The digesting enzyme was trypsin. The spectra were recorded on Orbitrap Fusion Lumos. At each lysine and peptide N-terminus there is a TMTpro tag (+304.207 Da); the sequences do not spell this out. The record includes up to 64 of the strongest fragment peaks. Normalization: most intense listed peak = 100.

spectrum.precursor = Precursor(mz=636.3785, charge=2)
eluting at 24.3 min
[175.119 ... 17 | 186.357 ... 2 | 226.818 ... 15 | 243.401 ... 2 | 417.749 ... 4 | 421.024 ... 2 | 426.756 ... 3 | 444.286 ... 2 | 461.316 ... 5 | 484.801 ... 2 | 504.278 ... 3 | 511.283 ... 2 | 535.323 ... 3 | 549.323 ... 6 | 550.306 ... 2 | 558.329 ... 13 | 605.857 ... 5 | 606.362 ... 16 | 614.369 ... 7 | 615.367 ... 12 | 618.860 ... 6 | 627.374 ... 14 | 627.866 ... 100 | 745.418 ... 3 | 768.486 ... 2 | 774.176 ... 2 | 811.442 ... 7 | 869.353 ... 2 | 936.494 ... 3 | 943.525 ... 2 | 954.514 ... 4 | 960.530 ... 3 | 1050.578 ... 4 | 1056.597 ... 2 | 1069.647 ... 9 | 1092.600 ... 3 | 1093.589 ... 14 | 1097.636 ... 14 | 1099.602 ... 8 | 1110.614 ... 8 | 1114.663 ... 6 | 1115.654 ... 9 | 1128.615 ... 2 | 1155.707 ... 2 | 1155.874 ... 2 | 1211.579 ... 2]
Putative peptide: RIGHTVER
Confidence: 75%
Measured neutral mass: 1270.742 Da
Fragment matches:
| m/z | ion |
|---|---|
| 175.12 | y1 |
| 504.28 | y4 |
| 811.44 | y7 |
| 461.32 | b1 |
| 768.49 | b4 |
| 484.80 | b6(2+) |
| 1097.64 | b7 |
| 549.32 | b7(2+) |
| 426.76 | b5-NH3(2+) |
| 1069.65 | a7 |
| 627.37 | precursor-H2O(2+) |
| 627.87 | precursor-NH3(2+) |